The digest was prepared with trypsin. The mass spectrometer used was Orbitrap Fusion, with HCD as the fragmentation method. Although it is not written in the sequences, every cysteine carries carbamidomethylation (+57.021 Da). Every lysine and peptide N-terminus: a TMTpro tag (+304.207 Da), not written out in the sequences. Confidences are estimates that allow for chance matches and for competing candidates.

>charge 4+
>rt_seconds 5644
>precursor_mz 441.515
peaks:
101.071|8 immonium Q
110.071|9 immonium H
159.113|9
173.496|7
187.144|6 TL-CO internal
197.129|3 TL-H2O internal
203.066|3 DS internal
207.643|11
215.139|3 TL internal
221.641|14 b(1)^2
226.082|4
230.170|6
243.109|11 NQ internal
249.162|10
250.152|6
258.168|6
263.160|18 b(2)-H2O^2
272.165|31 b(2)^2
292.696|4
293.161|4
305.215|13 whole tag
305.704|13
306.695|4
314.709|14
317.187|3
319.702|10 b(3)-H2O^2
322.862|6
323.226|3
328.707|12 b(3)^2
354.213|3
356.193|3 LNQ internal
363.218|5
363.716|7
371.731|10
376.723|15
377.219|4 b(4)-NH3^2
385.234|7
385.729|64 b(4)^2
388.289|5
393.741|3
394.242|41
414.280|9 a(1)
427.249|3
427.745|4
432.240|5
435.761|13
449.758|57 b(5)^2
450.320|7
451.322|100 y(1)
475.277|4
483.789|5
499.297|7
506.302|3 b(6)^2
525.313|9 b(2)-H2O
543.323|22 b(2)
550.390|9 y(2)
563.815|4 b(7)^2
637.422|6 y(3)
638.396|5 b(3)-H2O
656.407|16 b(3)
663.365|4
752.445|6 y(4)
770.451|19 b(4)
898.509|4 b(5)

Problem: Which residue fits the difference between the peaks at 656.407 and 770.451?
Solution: The spacing of 114.044 matches asparagine (N), whose residue mass is 114.043.

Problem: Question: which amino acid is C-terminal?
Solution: K (lysine).

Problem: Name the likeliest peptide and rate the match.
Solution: HTLNQIDSVK
Estimated confidence: firm

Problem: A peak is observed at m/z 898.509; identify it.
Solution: The peak at m/z 898.509 comes from b(5), that is, the first 5 residues (HTLNQ), charge 1+.

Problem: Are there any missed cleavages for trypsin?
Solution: No.

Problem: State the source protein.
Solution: Alpha-2-HS-glycoprotein (AHSG, P12763, Bos taurus), residues 58 to 67.